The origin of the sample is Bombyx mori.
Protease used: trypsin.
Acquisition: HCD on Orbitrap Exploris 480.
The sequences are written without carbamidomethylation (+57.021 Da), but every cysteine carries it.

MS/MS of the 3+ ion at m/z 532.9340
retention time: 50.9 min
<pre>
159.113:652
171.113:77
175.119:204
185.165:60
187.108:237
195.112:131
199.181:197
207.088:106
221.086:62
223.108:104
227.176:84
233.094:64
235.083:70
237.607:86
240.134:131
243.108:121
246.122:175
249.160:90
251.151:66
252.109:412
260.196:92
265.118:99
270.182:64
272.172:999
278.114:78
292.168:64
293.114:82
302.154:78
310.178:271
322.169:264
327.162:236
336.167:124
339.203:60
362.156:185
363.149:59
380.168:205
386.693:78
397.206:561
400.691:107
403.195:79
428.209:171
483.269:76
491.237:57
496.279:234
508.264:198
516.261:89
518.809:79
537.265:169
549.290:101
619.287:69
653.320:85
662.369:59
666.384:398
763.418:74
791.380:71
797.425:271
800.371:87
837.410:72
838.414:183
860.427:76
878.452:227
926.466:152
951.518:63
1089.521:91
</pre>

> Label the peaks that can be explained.
235.083 b2-NH3, 246.122 b4-NH3^2+, 252.109 b2, 270.182 int. GLV, 292.168 y2-H2O, 302.154 int. MGL, 310.178 y2, 327.162 b5-H2O^2+, 336.167 b5^2+, 362.156 b3-H2O, 380.168 b3, 397.206 y3, 400.691 b6^2+, 491.237 b4-NH3, 496.279 y4, 508.264 b4, 653.320 b5-H2O, 666.384 y6, 797.425 y7, 800.371 b6, 926.466 y8, 1089.521 y9

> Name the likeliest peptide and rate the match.
HNQKYEMGLVSYK
Posterior probability: 0.99
Alternative assignments: nothing close